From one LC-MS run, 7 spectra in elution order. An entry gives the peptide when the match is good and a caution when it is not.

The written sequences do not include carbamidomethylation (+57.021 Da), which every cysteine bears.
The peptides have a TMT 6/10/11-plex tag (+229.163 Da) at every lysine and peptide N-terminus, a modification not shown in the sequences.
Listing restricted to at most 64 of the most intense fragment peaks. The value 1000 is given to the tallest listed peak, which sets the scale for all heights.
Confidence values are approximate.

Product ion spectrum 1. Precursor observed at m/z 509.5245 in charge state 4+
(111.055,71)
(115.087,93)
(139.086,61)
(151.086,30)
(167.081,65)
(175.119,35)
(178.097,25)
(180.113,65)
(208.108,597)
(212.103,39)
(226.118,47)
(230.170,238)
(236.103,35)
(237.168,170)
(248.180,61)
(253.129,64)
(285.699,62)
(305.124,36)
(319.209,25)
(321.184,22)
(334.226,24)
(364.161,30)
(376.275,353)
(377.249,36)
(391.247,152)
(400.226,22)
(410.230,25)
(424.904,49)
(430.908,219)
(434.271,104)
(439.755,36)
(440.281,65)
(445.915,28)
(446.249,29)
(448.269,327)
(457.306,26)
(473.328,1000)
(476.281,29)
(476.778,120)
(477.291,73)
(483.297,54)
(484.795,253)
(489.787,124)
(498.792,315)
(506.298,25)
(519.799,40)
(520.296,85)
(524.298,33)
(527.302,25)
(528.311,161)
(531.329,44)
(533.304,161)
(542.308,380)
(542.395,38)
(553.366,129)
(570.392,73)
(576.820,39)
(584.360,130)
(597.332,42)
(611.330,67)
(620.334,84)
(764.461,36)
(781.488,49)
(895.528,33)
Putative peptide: RALPNNTS[Phospho]SSPQPK
Confidence: very low
Lower-ranked matches: RALPNNT[Phospho]SSSPQPK [very low]; RALPNNTSS[Phospho]SPQPK [very low]; RALPNNTSSS[Phospho]PQPK [very low]
Species: Homo sapiens
Assignments (best match): 376.28 y1 | 473.33 y2 | 237.17 y2^2+ | 457.31 b2 | 570.39 b3 | 285.70 b3^2+ | 334.23 b4^2+ | 781.49 b5 | 391.25 b5^2+ | 895.53 b6 | 448.27 b6^2+ | 498.79 b7^2+ | 584.36 y3-NH3 | 440.28 b2-NH3 | 553.37 b3-NH3 | 764.46 b5-NH3 | 439.76 b6-NH3^2+ | 489.79 b7-H2O^2+ | 533.30 b8-H3PO4^2+ | 576.82 b9-H3PO4^2+ | 620.33 b10-H3PO4^2+ | 542.40 a3 | 212.10 internal-PN | 226.12 internal-PQ | 230.17 intact tag

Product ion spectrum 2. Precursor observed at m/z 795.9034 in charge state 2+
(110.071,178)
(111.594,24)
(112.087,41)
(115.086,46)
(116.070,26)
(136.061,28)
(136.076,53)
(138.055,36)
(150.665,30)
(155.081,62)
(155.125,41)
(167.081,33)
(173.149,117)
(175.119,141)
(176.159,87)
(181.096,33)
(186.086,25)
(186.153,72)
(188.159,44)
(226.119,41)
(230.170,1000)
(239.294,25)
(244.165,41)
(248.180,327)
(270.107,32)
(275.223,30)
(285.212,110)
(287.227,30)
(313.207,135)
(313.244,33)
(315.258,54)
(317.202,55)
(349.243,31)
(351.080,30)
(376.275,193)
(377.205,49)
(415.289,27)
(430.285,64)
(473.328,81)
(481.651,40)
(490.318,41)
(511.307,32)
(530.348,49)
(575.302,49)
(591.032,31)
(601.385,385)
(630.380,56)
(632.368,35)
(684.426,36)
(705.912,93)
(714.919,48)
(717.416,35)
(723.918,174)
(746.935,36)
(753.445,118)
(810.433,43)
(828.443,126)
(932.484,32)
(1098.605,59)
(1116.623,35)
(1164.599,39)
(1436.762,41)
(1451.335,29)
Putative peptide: M[Oxidation]PTFST[Phospho]PGAK
Confidence: moderate
Lower-ranked matches: M[Oxidation]PTFS[Phospho]TPGAK [very low]
Species: Homo sapiens
Assignments (best match): 376.28 y1 | 601.39 y4 | 377.21 b1 | 575.30 b3 | 430.29 y2-NH3 | 684.43 y5-H3PO4 | 1116.62 y9-H3PO4 | 511.31 b3-CH4SO | 230.17 intact tag

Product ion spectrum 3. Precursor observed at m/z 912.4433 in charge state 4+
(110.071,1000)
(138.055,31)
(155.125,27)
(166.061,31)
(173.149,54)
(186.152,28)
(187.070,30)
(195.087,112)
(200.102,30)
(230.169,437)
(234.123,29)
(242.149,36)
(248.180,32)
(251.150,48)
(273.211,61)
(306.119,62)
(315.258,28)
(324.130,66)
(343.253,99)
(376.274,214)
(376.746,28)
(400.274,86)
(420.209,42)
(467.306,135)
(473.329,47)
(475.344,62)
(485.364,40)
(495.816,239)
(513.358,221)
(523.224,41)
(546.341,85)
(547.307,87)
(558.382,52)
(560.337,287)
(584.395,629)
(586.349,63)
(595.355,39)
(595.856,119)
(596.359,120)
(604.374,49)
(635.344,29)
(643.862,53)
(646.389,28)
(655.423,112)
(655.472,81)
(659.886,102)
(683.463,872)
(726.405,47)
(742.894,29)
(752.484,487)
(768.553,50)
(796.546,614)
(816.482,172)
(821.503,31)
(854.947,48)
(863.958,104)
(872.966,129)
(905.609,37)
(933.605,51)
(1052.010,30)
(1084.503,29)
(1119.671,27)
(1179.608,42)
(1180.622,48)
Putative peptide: LGLAVIHGEAQCTELDM[Oxidation]DDGRHS[Phospho]PPM[Oxidation]VK
Confidence: high
Calculated monoisotopic mass: 3645.7396 Da
Precursor mass error: +1.2 ppm
Bonds covered: 15 of 27
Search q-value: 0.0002
Species: Homo sapiens
Assignments: 376.27 y1 | 475.34 y2 | 816.48 y5 | 343.25 b1 | 400.27 b2 | 513.36 b3 | 584.40 b4 | 683.46 b5 | 796.55 b6 | 933.61 b7 | 467.31 b7^2+ | 495.82 b8^2+ | 1119.67 b9 | 560.34 b9^2+ | 595.86 b10^2+ | 659.89 b11^2+ | 854.95 b14^2+ | 558.38 y3-CH4SO | 752.48 y5-CH4SO | 315.26 a1 | 485.36 a3 | 655.47 a5 | 768.55 a6 | 905.61 a7 | 187.07 internal-GE | 195.09 internal-HG | 200.10 internal-AQ | 242.15 internal-GLA | 251.15 internal-IH | 306.12 internal-HGE-H2O | 324.13 internal-HGE | 110.07 imm. H | 230.17 intact tag | 596.36 b10^2+ isotope

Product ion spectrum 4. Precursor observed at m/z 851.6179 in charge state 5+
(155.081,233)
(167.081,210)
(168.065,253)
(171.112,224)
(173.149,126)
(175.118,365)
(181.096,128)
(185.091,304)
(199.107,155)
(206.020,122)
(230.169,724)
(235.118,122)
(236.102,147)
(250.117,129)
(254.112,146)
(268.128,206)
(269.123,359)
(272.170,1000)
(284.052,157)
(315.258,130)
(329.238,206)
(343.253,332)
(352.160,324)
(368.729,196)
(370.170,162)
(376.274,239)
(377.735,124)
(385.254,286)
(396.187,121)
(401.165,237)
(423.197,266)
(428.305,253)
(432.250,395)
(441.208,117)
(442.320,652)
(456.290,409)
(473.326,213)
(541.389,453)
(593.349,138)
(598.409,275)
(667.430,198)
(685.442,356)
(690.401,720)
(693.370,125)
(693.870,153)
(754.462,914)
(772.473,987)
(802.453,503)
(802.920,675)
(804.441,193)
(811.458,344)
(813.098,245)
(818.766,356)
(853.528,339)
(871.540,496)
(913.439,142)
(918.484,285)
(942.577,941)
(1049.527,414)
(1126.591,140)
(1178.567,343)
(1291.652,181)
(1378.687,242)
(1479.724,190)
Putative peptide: IVVGSSVAPGNTAPS[Phospho]PSSPTSPTSDATTSLEMNNPHAIPR
Confidence: very low
Lower-ranked matches: IVVGSSVAPGNTAPSPSS[Phospho]PTSPTSDATTSLEMNNPHAIPR [very low]; IVVGSSVAPGNTAPSPSSPTS[Phospho]PTSDATTSLEMNNPHAIPR [very low]; IVVGSSVAPGNT[Phospho]APSPSSPTSPTSDATTSLEMNNPHAIPR [very low]
Assignments (best match): 175.12 y1 | 272.17 y2 | 385.25 y3 | 456.29 y4 | 593.35 y5 | 690.40 y6 | 804.44 y7 | 918.48 y8 | 1049.53 y9 | 1178.57 y10 | 1291.65 y11 | 1378.69 y12 | 1479.72 y13 | 343.25 b1 | 442.32 b2 | 541.39 b3 | 598.41 b4 | 685.44 b5 | 772.47 b6 | 871.54 b7 | 942.58 b8 | 667.43 b5-H2O | 754.46 b6-H2O | 853.53 b7-H2O | 315.26 a1 | 155.08 internal-PG | 167.08 internal-PS-H2O | 171.11 internal-VA | 181.10 internal-PT-H2O | 185.09 internal-PS | 199.11 internal-PT | 235.12 internal-PH | 269.12 internal-PGN | 370.17 internal-PGNT | 401.17 internal-PTSD | 441.21 internal-PGNTA | 230.17 intact tag

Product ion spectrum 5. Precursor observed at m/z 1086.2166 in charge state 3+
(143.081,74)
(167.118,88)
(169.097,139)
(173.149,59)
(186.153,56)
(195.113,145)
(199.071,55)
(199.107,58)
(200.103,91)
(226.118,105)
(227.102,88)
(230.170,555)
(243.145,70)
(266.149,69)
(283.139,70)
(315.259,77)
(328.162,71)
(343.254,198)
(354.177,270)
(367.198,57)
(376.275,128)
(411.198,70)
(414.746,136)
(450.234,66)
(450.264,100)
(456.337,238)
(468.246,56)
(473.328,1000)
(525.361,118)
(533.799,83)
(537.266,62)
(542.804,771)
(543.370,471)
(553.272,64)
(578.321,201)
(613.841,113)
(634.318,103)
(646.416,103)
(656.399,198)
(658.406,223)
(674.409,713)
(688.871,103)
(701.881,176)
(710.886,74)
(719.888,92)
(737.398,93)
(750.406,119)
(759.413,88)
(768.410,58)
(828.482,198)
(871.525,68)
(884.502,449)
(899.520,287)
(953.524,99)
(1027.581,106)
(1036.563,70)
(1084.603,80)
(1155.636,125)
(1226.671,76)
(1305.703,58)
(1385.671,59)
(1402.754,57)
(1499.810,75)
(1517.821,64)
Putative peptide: LLSMPGAQGAAAAGSEPPPATTS[Phospho]PEGQPK
Confidence: high
Calculated monoisotopic mass: 3255.6252 Da
Precursor mass error: +0.8 ppm
Bonds covered: 14 of 28
Species: Homo sapiens
Assignments: 376.28 y1 | 473.33 y2 | 658.41 y4 | 884.50 y6 | 343.25 b1 | 456.34 b2 | 543.37 b3 | 674.41 b4 | 828.48 b6 | 899.52 b7 | 1027.58 b8 | 1084.60 b9 | 1155.64 b10 | 1226.67 b11 | 953.52 y7-H3PO4 | 710.89 y12-H3PO4^2+ | 1517.82 y13-H3PO4 | 759.41 y13-H3PO4^2+ | 525.36 b3-H2O | 656.40 b4-H2O | 315.26 a1 | 646.42 a4 | 871.53 a7 | 143.08 internal-AA | 167.12 internal-PP-CO | 169.10 internal-PA | 195.11 internal-PP | 199.11 internal-EP-CO | 200.10 internal-AQ | 226.12 internal-QP | 227.10 internal-EP | 266.15 internal-PPA | 283.14 internal-GQP | 328.16 internal-AQGA | 354.18 internal-PGAQ | 367.20 internal-PPAT | 411.20 internal-PGAQG | 468.25 internal-PPATT | 230.17 intact tag

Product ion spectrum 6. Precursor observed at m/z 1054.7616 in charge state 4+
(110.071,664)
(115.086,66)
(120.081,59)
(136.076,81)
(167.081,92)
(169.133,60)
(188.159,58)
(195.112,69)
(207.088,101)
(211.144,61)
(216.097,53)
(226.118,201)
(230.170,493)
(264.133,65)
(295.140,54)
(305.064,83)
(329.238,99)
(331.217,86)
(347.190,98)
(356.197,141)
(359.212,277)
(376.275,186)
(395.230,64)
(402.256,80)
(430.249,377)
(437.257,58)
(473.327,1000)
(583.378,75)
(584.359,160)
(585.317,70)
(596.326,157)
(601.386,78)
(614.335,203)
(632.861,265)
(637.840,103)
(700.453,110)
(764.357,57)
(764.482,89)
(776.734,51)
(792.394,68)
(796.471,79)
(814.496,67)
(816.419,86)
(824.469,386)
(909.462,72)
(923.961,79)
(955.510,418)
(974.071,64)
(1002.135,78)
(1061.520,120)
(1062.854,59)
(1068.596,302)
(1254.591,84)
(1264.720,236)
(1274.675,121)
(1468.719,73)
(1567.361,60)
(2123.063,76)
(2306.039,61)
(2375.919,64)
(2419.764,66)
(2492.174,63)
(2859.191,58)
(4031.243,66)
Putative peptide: EAPSPLMIHS[Phospho]PQMSQFQSLTHQS[Phospho]PPQQNVQPK
Confidence: low
Lower-ranked matches: EAPSPLMIHS[Phospho]PQMS[Phospho]QFQSLTHQSPPQQNVQPK [very low]; EAPSPLMIHS[Phospho]PQMSQFQSLT[Phospho]HQSPPQQNVQPK [very low]; EAPSPLMIHS[Phospho]PQMSQFQS[Phospho]LTHQSPPQQNVQPK [very low]
Species: Homo sapiens
Assignments (best match): 376.28 y1 | 473.33 y2 | 601.39 y3 | 700.45 y4 | 814.50 y5 | 1264.72 y9 | 632.86 y9^2+ | 359.21 b1 | 430.25 b2 | 614.34 b4 | 824.47 b6 | 955.51 b7 | 1068.60 b8 | 2306.04 b18 | 583.38 y3-H2O | 584.36 y3-NH3 | 596.33 b4-H2O | 1274.68 b10-H3PO4 | 637.84 b10-H3PO4^2+ | 331.22 a1 | 402.26 a2 | 796.47 a6 | 195.11 internal-PP | 211.14 internal-PL | 216.10 internal-SQ | 226.12 internal-PQ | 305.06 internal-HS[Phospho] | 395.23 internal-PSPL | 110.07 imm. H | 120.08 imm. F | 230.17 intact tag

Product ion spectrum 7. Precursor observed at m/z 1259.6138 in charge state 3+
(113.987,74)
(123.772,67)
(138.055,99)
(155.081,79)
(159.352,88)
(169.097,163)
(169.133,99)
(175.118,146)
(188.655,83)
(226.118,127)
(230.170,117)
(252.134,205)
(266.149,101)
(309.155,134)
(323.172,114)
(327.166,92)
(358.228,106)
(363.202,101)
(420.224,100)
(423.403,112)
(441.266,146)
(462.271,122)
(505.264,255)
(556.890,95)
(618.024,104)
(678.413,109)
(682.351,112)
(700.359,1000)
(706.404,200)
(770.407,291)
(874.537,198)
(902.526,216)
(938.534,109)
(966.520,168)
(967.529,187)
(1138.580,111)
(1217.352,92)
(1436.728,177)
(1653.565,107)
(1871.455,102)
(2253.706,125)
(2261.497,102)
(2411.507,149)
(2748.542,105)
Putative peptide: GAM[Oxidation]PPAPVPAGTPAPPGPATMMPDGTLGLT[Phospho]PPTTER
Confidence: low
Lower-ranked matches: GAM[Oxidation]PPAPVPAGTPAPPGPATMMPDGT[Phospho]LGLTPPTTER [very low]
Assignments (best match): 175.12 y1 | 700.36 y6 | 358.23 b2 | 505.26 b3 | 770.41 b6 | 966.52 b8 | 682.35 y6-H2O | 1436.73 y14-H3PO4 | 441.27 b3-CH4SO | 706.40 b6-CH4SO | 902.53 b8-CH4SO | 938.53 a8 | 226.12 internal-PAG | 252.13 internal-PPG | 266.15 internal-PPA | 323.17 internal-APPG | 327.17 internal-PAGT | 363.20 internal-PPAP | 420.22 internal-PAPPG | 462.27 internal-PPAPV | 230.17 intact tag | 967.53 b8 isotope

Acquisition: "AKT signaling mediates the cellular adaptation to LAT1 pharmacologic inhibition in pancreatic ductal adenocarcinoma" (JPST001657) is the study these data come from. organism=Homo sapiens. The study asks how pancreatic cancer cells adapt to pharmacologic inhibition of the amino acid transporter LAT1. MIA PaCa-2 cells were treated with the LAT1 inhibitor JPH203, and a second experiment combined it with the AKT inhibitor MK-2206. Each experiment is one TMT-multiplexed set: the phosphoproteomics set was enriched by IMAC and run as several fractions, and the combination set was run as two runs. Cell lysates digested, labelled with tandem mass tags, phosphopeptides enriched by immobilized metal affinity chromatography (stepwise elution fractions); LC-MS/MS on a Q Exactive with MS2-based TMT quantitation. Enzymatic digestion was performed using trypsin. Source instrument: Q Exactive.